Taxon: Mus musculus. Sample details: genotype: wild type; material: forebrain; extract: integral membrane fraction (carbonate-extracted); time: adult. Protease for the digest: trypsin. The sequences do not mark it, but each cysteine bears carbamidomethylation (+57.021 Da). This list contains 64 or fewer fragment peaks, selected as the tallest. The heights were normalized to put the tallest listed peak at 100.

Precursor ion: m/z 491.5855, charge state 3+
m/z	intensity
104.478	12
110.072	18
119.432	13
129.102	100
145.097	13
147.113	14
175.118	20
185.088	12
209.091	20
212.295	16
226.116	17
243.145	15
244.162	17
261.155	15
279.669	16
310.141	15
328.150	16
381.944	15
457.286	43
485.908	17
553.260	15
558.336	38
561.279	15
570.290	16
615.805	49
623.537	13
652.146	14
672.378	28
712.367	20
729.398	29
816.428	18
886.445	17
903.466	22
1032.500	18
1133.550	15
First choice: KNPTESSGNTGRPK (99%)
PTMs: none; Elemental formula: C59H101N21O23; Precursor mass error: -2.2 ppm; Intensity explained: 74%; Backbone bonds with an ion: 11 of 13; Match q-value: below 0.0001; Neutral mass: 1471.735 Da
Marked peaks: 129.10: y1-H2O | 147.11: y1 | 226.12: b2-NH3 | 243.15: b2 | 244.16: y2 | 279.67: y5(2+) | 310.14: int PTE-H2O | 328.15: int PTE | 457.29: y4 | 485.91: parent-NH3(3+) | 553.26: b5-NH3 | 558.34: y5 | 570.29: b5 | 615.81: y12(2+) | 672.38: y6 | 712.37: y7-NH3 | 729.40: y7 | 816.43: y8 | 886.45: y9-NH3 | 903.47: y9 | 1032.50: y10 | 1133.55: y11